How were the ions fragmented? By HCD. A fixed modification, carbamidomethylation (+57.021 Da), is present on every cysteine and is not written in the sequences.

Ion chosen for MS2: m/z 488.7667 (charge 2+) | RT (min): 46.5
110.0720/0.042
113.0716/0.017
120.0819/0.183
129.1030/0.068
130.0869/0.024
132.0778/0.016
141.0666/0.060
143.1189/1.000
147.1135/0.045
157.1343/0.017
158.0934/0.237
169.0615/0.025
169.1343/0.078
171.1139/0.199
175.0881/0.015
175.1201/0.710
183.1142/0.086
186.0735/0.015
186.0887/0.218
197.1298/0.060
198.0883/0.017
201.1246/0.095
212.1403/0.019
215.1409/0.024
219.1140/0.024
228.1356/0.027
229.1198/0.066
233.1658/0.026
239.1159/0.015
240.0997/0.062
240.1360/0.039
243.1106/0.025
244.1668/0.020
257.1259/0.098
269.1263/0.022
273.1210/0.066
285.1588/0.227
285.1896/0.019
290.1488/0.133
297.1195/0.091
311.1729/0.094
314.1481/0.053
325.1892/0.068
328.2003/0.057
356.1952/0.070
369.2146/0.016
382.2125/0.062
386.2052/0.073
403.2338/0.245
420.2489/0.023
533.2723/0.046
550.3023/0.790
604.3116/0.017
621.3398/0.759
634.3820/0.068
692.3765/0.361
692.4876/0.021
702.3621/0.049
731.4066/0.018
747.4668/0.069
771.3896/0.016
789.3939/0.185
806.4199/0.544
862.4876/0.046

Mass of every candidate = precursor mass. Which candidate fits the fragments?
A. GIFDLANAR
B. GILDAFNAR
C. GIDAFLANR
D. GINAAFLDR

Candidate D.

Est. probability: 0.99
Assigned peaks: 175.1201 is y1; 290.1488 is y2; 403.2338 is y3; 550.3023 is y4; 621.3398 is y5; 311.1729 is y5²⁺; 692.3765 is y6; 806.4199 is y7; 171.1139 is b2; 285.1588 is b3; 356.1952 is b4; 158.0934 is y1-NH3; 273.1210 is y2-NH3; 386.2052 is y3-NH3; 533.2723 is y4-NH3; 604.3116 is y5-NH3; 789.3939 is y7-NH3; 143.1189 is a2; 328.2003 is a4; 186.0887 is int. NA; 201.1246 is int. LD-CO; 219.1140 is int. AF; 228.1356 is int. IN; 229.1198 is int. LD; 257.1259 is int. NAA; 120.0819 is F immonium